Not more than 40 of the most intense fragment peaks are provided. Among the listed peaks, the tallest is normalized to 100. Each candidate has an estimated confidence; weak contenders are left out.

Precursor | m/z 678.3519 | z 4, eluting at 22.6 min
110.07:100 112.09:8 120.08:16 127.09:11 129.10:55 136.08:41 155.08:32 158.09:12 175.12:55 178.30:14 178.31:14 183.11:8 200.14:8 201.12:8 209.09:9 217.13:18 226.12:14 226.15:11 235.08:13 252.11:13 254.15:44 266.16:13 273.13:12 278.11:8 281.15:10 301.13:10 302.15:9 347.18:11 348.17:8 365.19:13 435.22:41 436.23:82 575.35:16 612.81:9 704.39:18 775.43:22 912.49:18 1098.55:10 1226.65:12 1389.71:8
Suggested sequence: LNHKPFGYNIHYKADHAETVTVR
Match confidence: 90%
Other possibilities: none in contention
PTMs: none | Elemental formula: C123H184N36O34 | Calculated monoisotopic mass: 2709.3776 Da | Mass error: +0.3 ppm
Fragment annotation: 175.12 y1 | 575.35 y5 | 704.39 y6 | 775.43 y7 | 912.49 y8 | 1098.55 y10 | 1226.65 y11 | 1389.71 y12 | 365.19 b3 | 158.09 y1-NH3 | 347.18 b3-H2O | 348.17 b3-NH3 | 200.14 a2 | 183.11 internal TV-H2O | 201.12 internal TV | 226.15 internal KP | 252.11 internal NH | 266.16 internal HK | 273.13 internal HY-CO | 278.11 internal YN | 301.13 internal HY | 302.15 internal PFG | 110.07 imm(H) | 112.09 imm(R-NH3) | 120.08 imm(F) | 136.08 imm(Y)

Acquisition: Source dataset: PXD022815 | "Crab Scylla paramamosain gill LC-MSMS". The sample originates from Scylla paramamosain. Proteolysis was carried out with trypsin. Instrument: Orbitrap Fusion Lumos; fragmentation: HCD.